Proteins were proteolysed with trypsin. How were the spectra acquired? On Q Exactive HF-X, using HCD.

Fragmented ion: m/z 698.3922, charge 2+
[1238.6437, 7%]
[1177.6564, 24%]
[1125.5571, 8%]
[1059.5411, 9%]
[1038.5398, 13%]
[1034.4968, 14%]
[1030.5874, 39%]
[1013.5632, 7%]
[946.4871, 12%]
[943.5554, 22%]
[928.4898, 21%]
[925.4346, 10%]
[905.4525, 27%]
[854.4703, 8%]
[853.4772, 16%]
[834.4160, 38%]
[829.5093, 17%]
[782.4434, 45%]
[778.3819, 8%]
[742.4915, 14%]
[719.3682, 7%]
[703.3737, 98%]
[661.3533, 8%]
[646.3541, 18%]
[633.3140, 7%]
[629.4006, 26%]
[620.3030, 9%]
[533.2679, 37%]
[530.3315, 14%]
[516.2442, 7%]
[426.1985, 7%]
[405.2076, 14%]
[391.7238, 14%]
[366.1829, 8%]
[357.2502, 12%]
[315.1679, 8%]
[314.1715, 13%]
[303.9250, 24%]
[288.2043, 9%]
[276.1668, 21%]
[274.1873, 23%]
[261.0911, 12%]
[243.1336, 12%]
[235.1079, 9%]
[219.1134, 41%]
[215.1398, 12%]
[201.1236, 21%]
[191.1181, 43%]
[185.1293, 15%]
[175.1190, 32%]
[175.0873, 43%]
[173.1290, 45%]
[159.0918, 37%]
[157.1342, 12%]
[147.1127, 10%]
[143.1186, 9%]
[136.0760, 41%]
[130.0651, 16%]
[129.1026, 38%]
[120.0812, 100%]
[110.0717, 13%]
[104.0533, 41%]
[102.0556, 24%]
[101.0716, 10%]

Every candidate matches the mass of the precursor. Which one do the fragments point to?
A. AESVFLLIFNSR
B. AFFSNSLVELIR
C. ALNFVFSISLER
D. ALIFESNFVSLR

B
Matched b and y ions by option: 1 for A, 11 for B, 2 for C and 4 for D.

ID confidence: 90%
Explained peaks: {"102.0556": "imm E", "120.0812": "imm F", "175.1190": "y1", "191.1181": "a2", "219.1134": "b2", "288.2043": "y2", "315.1679": "NSL internal", "366.1829": "b3", "530.3315": "y4", "629.4006": "y5", "742.4915": "y6", "829.5093": "y7", "943.5554": "y8", "1013.5632": "y9-NH3", "1030.5874": "y9", "1177.6564": "y10"}
Looks chimeric with: RNQSFC[Carbamidomethyl]PTVNLDKLWTLVSEQTR/4 at m/z 698.86, with y2 276.1668, y4 533.2679, y5 620.3030, b5 633.3140, y6 719.3682